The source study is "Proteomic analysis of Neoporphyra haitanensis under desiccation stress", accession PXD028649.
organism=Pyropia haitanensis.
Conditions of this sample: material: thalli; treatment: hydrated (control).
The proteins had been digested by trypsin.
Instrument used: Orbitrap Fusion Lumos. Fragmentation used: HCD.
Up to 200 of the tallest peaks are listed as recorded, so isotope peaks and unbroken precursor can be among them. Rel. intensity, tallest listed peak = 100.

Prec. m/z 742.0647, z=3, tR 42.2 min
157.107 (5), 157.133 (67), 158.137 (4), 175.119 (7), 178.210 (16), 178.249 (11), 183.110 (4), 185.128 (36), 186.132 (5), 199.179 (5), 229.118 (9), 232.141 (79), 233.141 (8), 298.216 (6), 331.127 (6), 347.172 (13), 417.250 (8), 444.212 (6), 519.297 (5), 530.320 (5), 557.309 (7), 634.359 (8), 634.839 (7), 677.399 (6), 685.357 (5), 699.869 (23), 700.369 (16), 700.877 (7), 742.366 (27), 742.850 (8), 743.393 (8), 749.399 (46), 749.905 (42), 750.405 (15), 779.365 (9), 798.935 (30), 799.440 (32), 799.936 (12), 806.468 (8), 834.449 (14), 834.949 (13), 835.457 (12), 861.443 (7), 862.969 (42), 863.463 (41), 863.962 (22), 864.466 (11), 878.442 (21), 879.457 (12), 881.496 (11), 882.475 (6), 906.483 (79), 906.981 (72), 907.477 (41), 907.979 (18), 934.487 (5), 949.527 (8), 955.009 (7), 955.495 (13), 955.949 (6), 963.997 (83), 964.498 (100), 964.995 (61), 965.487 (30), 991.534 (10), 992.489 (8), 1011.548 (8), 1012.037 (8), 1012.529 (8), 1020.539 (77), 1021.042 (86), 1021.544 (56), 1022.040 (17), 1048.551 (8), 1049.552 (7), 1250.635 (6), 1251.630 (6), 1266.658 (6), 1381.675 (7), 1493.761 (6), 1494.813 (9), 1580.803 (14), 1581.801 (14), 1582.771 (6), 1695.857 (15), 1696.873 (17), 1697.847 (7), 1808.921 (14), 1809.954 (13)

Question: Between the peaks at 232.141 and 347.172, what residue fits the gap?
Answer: With a residue mass of 115.027, asparagine (N) with deamidation matches the gap of 115.031.

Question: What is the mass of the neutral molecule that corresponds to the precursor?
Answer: That works out to 2223.172 Da: (m/z − 1.00728) × 3.

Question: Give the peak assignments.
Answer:
m/z 175.119: y1 +R
m/z 232.141: y2 +G
m/z 347.172: y3 +N[+0.9840]
m/z 557.309: y5 +PL
m/z 685.357: y6 +Q
m/z 881.496: y8 +PV
m/z 519.297: y9^2 +R
m/z 699.869: y12^2 +MTE
m/z 749.399: y13^2 +V
m/z 798.935: y14^2 +V
m/z 862.969: y16^2 +GA
m/z 906.483: y17^2 +S
m/z 963.997: y18^2 +D
m/z 1020.539: y19^2 +L
m/z 185.128: b2 +AL
m/z 298.216: b3 +L
m/z 834.449: b16^2
m/z 1250.635: y11-NH3
m/z 1381.675: y12-NH3
m/z 955.009: y18-H2O^2
m/z 955.495: y18-NH3^2
m/z 1011.548: y19-H2O^2
m/z 1012.037: y19-NH3^2
m/z 157.133: a2
m/z 229.118: LD internal
m/z 331.127: DSGA internal
m/z 158.137: a2 iso1
m/z 186.132: b2 iso1
m/z 700.369: y12^2 iso1
m/z 700.877: y12^2 iso2
m/z 749.905: y13^2 iso1
m/z 750.405: y13^2 iso2
m/z 799.440: y14^2 iso1
m/z 799.936: y14^2 iso2
m/z 834.949: b16^2 iso1
m/z 835.457: b16^2 iso2
m/z 863.463: y16^2 iso1
m/z 863.962: y16^2 iso2
m/z 864.466: y16^2 iso3
m/z 906.981: y17^2 iso1
m/z 907.477: y17^2 iso2
m/z 907.979: y17^2 iso3
m/z 964.498: y18^2 iso1
m/z 964.995: y18^2 iso2
m/z 1021.042: y19^2 iso1
m/z 1021.544: y19^2 iso2
m/z 1022.040: y19^2 iso3
m/z 1251.630: y11-NH3 iso1

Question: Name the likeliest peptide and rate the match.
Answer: ALLDSGAVVMTERPVQPLN[+0.9840]GR (firm)

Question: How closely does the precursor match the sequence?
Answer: Expected m/z 742.0633; deviation +1.9 ppm.

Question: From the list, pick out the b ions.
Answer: b2, b3 and b16.

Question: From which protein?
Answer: carbonic anhydrase (A0A075WWF4), residues 248 to 268.